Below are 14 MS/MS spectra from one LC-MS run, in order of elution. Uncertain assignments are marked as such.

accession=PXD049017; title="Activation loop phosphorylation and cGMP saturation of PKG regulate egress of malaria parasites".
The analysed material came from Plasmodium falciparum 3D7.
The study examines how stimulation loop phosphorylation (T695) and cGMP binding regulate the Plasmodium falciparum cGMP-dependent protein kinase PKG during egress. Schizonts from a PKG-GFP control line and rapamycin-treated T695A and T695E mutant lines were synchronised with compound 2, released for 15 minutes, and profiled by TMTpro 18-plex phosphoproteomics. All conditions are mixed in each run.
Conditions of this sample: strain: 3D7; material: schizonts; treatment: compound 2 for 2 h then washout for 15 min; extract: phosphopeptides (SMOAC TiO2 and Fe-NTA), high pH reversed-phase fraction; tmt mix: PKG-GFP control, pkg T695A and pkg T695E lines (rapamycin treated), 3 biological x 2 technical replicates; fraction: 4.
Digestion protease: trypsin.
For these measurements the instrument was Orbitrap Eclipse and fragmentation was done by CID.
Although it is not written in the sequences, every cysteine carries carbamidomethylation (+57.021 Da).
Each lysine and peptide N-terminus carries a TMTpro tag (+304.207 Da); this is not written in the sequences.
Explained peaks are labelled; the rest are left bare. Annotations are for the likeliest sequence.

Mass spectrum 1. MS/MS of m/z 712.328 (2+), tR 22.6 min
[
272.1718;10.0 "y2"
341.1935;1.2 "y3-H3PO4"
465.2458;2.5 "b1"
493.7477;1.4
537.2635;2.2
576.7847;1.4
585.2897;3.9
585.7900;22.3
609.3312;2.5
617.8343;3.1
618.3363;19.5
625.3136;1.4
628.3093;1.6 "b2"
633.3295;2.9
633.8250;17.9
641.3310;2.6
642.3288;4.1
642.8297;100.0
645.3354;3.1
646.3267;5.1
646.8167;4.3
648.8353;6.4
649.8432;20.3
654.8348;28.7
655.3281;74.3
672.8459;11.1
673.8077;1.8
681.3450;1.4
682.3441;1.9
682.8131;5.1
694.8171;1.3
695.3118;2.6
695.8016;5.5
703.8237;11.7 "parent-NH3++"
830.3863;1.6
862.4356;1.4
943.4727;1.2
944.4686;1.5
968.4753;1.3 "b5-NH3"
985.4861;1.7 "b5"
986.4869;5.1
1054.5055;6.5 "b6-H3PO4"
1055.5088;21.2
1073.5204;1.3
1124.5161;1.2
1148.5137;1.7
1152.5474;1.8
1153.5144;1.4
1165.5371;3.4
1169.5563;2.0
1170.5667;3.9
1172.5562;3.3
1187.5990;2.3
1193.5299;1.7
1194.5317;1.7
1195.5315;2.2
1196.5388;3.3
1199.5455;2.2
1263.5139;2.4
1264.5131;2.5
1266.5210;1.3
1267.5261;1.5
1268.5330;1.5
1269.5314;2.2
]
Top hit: CYSNRS(ph)PR [0.90]
Modified residues: phosphorylation on S6 | Theoretical neutral mass: 1422.6400 Da | Share of listed intensity explained: 8% | Order taken from the database: S3-R5, P7-R8

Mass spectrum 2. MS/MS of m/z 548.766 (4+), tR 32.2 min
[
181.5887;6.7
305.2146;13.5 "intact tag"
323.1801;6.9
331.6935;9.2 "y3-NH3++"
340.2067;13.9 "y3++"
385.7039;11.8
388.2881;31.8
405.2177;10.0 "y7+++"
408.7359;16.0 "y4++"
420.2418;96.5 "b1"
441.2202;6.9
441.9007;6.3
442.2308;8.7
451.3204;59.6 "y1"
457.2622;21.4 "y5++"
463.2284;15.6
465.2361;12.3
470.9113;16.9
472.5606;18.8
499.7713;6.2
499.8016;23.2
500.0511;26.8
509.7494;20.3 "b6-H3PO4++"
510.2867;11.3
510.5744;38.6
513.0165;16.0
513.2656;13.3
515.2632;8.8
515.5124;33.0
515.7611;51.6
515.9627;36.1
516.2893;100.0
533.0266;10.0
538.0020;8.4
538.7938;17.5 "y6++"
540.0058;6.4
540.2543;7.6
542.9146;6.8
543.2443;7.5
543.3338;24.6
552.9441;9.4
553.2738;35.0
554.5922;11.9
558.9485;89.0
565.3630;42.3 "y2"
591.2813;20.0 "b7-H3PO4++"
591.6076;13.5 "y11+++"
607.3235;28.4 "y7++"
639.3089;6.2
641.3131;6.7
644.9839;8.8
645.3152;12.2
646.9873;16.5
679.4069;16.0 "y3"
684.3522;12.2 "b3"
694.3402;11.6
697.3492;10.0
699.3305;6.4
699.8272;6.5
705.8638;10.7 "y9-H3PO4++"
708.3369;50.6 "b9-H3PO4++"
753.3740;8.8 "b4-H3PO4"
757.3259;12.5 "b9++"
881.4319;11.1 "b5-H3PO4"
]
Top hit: DTYS(ph)QHYPHNNK [0.98]
Modified residues: phosphorylation on S4 | Theoretical neutral mass: 2191.0345 Da | Share of listed intensity explained: 38% | Order taken from the database: T2-Y3, S4-Q5

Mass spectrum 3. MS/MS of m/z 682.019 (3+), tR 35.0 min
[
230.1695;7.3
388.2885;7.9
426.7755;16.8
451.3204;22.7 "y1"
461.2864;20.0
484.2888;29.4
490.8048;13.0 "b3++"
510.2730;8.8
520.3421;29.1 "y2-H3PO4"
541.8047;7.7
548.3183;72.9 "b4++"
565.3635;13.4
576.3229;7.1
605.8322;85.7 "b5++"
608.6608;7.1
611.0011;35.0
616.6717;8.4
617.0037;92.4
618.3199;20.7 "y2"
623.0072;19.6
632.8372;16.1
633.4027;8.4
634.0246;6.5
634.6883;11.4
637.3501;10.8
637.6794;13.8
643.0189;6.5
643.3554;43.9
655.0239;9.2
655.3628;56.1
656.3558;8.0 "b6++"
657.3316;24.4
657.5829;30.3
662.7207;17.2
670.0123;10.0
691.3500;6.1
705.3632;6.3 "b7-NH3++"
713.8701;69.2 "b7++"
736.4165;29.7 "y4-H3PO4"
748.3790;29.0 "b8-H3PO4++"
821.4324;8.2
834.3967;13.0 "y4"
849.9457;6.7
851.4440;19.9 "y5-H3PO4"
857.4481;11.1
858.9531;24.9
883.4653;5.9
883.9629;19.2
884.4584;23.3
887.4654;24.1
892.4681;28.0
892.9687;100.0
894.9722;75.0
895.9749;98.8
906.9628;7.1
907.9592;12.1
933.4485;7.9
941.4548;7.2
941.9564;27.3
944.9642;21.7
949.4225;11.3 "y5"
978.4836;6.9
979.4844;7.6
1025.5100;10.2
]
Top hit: NKEDDTDS(ph)K [0.98]
Modified residues: phosphorylation on S8 | Theoretical neutral mass: 2043.0343 Da | Share of listed intensity explained: 28% | Order taken from the database: N1-E3

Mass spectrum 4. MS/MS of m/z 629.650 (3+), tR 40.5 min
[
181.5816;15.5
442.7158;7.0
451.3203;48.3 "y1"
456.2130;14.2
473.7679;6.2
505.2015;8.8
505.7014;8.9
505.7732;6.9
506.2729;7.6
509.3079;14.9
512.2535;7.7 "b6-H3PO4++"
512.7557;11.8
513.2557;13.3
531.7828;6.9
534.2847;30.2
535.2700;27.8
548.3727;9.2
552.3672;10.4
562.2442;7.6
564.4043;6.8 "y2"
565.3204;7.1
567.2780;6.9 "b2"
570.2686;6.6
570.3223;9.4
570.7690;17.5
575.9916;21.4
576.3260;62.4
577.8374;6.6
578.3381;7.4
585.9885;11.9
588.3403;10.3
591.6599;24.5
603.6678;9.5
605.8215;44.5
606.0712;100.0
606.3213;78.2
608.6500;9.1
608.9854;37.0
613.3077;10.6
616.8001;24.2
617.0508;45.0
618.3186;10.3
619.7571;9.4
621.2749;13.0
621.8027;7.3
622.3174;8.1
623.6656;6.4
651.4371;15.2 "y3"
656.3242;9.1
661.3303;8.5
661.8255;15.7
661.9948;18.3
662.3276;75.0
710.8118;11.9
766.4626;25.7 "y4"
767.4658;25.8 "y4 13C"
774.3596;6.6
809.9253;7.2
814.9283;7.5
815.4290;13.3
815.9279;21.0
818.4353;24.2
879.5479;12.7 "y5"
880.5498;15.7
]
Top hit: M(ox)DS(ph)HHIDSIK [0.90]
Modified residues: oxidation on M1 and phosphorylation on S3 | Theoretical neutral mass: 1885.9254 Da | Share of listed intensity explained: 13% | Order taken from the database: M1-D2, S3-H5

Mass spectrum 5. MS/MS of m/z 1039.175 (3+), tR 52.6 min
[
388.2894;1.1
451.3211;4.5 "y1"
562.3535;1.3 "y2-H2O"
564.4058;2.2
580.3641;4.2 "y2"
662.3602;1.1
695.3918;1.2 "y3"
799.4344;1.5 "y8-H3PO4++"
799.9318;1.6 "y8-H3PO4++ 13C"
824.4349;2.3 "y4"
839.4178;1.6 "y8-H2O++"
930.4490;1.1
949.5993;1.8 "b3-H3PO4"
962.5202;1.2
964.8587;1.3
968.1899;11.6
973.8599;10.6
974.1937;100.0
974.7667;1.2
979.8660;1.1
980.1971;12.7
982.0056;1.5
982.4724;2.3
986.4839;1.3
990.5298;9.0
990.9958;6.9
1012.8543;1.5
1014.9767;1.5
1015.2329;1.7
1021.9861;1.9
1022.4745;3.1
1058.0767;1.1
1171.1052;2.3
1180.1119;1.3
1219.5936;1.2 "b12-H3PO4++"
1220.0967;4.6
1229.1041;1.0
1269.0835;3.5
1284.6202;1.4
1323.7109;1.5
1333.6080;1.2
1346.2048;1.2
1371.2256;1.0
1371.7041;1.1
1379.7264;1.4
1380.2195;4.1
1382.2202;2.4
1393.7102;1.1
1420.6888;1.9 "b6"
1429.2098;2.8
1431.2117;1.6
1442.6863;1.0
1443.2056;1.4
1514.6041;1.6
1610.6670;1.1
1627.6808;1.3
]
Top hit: EKT(ph)EEDEEKT(ph)EDEK [0.90]
Modified residues: phosphorylation on T3 and phosphorylation on T10 | Theoretical neutral mass: 3114.5041 Da | Share of listed intensity explained: 10% | Order taken from the database: E1-D6, E7-T10

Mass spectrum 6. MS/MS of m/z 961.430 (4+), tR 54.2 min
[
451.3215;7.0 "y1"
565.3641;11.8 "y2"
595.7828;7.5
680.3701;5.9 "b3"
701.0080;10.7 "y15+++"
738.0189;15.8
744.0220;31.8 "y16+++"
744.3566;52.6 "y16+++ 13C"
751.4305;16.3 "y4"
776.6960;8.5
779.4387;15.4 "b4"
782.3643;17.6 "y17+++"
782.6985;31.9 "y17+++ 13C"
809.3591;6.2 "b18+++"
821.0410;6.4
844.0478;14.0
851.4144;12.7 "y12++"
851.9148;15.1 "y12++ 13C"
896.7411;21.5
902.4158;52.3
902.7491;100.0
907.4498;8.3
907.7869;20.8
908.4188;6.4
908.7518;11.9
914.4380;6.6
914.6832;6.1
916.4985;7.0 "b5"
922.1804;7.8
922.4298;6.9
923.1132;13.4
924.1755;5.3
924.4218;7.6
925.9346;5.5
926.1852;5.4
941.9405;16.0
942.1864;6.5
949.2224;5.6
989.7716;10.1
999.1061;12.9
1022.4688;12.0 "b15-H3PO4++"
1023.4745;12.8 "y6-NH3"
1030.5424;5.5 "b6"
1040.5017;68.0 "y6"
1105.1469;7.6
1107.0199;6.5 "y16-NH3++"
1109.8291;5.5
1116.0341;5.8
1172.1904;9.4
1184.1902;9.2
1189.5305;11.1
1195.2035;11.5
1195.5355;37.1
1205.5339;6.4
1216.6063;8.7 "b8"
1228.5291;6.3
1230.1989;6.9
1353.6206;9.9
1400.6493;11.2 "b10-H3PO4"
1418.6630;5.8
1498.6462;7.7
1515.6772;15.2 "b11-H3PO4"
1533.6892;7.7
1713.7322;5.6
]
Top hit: NNFVHNGES(ph)DDERNEAGRYVDCEGENK [0.95]
Modified residues: phosphorylation on S9 | Theoretical neutral mass: 3841.6885 Da | Share of listed intensity explained: 41% | Order taken from the database: N1-F3, G7-E8, S9-D10, R13-E15, A16-R18, Y19-D21, C22-E23, G24-E25

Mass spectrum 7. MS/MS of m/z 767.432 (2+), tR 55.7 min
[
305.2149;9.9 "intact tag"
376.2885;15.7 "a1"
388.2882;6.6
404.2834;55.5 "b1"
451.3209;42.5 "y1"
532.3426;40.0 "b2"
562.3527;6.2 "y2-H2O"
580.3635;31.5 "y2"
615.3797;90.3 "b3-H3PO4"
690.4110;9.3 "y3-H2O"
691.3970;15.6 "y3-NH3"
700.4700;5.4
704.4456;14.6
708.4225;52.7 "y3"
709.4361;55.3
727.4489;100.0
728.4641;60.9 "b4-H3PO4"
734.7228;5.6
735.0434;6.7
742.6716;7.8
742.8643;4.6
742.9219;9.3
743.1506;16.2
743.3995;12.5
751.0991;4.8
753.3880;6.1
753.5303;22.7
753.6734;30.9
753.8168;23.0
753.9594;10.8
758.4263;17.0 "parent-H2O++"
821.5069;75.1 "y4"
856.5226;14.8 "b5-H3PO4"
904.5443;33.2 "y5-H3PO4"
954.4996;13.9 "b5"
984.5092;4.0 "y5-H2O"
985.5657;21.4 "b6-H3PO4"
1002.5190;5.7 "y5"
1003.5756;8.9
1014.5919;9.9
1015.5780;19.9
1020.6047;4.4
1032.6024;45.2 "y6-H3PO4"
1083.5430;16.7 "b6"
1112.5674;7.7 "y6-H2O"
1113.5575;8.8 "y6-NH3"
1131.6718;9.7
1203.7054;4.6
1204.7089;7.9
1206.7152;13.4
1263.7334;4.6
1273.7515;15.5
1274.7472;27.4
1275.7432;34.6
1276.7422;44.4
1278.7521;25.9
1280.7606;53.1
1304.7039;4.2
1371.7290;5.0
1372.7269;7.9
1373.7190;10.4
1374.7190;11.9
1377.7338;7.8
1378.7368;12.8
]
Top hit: VQT(ph)IQEK [0.99]
Modified residues: phosphorylation on T3 | Theoretical neutral mass: 1532.8461 Da | Share of listed intensity explained: 50% | Order taken from the database: none

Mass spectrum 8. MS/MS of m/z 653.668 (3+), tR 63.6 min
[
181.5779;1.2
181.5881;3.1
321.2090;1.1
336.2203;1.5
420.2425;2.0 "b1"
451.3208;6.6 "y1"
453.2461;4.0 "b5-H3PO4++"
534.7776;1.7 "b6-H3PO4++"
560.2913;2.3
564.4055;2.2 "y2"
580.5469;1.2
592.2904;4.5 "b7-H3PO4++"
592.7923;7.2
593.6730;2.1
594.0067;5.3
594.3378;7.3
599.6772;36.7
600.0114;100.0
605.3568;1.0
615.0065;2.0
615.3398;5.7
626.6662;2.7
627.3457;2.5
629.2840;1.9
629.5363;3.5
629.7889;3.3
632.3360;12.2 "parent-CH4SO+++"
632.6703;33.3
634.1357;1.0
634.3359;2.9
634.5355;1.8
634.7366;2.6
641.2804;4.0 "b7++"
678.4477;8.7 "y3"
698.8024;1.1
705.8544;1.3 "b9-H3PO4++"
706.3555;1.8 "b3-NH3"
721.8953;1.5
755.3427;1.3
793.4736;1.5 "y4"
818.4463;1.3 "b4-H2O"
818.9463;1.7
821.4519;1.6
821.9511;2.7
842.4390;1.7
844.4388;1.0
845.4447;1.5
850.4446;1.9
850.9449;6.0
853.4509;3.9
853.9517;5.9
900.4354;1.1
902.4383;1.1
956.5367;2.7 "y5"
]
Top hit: DRM(ox)IS(ph)YDNLK [0.90]
Modified residues: oxidation on M3 and phosphorylation on S5 | Theoretical neutral mass: 1957.9830 Da | Share of listed intensity explained: 17% | Order taken from the database: R2-S5

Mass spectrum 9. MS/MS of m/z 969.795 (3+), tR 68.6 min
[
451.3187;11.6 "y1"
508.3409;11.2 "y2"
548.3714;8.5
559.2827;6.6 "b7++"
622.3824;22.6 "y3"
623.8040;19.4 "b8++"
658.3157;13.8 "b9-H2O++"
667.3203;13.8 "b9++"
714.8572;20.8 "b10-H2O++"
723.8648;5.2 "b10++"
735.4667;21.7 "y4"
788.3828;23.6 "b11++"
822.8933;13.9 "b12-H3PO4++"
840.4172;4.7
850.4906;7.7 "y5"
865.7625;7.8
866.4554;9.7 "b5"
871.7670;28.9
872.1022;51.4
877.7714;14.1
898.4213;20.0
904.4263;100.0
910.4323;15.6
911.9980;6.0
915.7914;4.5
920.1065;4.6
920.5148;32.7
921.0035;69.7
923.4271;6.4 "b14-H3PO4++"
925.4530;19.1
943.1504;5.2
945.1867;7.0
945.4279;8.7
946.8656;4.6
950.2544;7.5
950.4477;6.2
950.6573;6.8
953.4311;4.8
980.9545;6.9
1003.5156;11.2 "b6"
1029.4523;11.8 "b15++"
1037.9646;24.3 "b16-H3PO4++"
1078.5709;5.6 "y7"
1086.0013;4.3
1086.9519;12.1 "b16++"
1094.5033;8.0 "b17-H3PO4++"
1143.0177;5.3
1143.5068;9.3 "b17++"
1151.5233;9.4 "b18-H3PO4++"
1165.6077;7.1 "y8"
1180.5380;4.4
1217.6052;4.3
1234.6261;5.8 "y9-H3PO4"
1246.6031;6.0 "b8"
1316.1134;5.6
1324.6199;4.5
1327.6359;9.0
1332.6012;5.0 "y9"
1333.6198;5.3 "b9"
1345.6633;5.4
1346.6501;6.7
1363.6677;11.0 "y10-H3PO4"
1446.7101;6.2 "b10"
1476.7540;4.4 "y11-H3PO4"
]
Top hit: TMLSEHNESIES(ph)SNNDINGK [0.98]
Modified residues: phosphorylation on S12 | Theoretical neutral mass: 2906.3614 Da | Share of listed intensity explained: 41% | Order taken from the database: T1-E5

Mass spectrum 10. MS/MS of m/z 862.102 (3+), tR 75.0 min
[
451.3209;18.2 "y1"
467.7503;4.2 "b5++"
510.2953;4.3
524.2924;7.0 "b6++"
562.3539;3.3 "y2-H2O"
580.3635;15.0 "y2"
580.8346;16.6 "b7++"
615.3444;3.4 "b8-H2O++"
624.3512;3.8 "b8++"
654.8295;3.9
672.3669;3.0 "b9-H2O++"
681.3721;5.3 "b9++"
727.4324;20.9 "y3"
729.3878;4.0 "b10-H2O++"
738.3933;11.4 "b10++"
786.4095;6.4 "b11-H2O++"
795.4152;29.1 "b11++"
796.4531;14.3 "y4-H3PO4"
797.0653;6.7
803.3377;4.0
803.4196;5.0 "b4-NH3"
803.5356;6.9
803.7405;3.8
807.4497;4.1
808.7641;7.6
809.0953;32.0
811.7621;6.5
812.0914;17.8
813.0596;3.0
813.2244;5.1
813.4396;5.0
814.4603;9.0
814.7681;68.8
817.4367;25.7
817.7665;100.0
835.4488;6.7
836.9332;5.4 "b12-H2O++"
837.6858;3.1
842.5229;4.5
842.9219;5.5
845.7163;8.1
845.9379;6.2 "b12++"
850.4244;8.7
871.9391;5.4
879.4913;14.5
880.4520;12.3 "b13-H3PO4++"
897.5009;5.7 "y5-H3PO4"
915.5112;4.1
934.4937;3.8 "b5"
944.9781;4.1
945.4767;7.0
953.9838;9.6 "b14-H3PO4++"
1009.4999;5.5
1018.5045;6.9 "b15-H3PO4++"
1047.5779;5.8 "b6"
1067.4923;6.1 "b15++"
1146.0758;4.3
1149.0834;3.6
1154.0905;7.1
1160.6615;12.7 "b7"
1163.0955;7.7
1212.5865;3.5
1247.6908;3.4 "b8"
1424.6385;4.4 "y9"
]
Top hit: REETNLLSNNNTS(ph)FEK [0.60] or REETNLLSNNNT(ph)SFEK [0.20] or REETNLLS(ph)NNNTSFEK [0.15]
Too few site-determining ions to place the modification firmly.

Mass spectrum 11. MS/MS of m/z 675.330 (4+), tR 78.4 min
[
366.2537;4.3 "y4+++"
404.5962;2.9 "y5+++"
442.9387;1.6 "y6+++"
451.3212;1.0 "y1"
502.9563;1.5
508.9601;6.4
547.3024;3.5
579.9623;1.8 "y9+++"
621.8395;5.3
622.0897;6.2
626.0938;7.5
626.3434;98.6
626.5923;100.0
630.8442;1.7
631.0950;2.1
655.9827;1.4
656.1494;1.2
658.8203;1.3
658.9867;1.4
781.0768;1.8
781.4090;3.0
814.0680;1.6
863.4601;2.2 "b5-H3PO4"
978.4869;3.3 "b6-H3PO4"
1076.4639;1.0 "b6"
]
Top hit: NLFS(ph)DDES(ph)DDGRKK [0.90]
Modified residues: phosphorylation on S4 and phosphorylation on S8 | Theoretical neutral mass: 2697.2870 Da | Share of listed intensity explained: 7% | Order taken from the database: N1-D5, E7-S8, G11-K13

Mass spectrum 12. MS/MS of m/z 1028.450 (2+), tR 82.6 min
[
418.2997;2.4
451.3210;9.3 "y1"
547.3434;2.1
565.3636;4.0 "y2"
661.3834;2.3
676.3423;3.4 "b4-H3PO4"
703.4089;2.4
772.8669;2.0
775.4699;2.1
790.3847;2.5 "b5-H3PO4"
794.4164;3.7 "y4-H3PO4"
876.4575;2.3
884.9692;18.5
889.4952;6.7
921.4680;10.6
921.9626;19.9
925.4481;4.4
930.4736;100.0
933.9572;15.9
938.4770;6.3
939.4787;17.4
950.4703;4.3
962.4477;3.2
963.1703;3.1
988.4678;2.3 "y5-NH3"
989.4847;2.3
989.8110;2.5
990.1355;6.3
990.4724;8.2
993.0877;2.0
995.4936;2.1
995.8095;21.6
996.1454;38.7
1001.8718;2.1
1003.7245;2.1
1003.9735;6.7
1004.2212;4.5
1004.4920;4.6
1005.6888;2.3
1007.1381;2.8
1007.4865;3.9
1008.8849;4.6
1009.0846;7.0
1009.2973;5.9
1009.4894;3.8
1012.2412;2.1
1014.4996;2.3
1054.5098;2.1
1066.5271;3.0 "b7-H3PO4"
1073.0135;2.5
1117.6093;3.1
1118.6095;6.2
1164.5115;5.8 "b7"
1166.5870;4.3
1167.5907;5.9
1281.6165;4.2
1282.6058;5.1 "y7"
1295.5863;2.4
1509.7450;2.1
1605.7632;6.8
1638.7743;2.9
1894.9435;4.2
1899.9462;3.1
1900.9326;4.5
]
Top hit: NMGS(ph)NYICS(ph)NK [0.85]
Modified residues: phosphorylation on S4 and phosphorylation on S9 | Theoretical neutral mass: 2054.8853 Da | Share of listed intensity explained: 9% | Order taken from the database: N1-S4, N5-I7, C8-S9

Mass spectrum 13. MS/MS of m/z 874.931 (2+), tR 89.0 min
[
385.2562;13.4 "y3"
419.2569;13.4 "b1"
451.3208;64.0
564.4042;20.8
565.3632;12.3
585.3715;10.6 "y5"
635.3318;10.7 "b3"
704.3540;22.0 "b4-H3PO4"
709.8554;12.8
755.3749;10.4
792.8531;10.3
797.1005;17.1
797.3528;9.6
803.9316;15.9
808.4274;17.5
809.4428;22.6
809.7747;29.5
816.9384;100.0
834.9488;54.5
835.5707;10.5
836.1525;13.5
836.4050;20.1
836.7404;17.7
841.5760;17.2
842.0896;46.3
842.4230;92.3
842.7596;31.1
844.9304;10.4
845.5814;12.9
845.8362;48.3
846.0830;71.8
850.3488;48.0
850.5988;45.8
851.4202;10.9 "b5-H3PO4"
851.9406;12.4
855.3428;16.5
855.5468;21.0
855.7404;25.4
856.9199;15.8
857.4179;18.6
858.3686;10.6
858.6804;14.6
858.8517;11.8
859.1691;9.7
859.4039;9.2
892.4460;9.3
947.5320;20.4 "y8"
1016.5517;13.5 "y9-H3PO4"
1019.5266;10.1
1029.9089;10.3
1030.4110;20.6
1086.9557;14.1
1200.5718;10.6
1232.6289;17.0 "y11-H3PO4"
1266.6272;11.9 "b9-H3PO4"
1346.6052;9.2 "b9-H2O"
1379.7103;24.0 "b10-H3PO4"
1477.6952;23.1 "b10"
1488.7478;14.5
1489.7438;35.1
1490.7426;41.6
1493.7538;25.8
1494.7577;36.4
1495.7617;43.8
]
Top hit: NSES(ph)FNTSIIPR [0.90]
Modified residues: phosphorylation on S4 | Theoretical neutral mass: 1747.8467 Da | Share of listed intensity explained: 13% | Order taken from the database: S2-E3, F5-T7, S8-I9, P11-R12

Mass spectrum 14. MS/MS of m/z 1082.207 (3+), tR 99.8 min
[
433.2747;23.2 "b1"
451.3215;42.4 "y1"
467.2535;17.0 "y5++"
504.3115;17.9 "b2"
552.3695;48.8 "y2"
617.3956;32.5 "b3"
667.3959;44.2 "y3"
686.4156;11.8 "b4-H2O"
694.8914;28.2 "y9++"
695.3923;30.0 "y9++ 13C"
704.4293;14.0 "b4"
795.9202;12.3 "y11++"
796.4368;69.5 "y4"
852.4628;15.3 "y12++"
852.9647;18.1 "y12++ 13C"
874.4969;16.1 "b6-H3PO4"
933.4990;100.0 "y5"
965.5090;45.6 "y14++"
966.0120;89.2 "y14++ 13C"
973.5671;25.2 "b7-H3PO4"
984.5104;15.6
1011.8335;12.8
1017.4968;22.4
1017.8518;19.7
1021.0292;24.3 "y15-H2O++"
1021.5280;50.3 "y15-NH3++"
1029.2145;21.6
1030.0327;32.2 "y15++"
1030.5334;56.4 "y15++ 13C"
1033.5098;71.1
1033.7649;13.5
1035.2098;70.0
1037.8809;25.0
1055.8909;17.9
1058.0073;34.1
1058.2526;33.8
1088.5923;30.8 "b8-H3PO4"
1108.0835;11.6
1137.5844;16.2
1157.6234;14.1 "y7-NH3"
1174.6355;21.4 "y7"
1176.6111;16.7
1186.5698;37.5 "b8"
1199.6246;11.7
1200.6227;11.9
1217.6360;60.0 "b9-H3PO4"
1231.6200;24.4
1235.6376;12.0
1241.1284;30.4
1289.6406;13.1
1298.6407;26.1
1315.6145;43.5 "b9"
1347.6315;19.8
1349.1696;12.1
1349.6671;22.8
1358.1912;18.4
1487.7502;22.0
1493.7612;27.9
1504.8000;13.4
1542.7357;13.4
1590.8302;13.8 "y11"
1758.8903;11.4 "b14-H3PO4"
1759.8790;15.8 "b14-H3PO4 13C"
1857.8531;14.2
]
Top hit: QALSTS(ph)VDEPELSDTLQLHEDTK [0.45] or QALST(ph)SVDEPELSDTLQLHEDTK [0.45] or QALS(ph)TSVDEPELSDTLQLHEDTK [0.05]
Too few site-determining ions to place the modification firmly.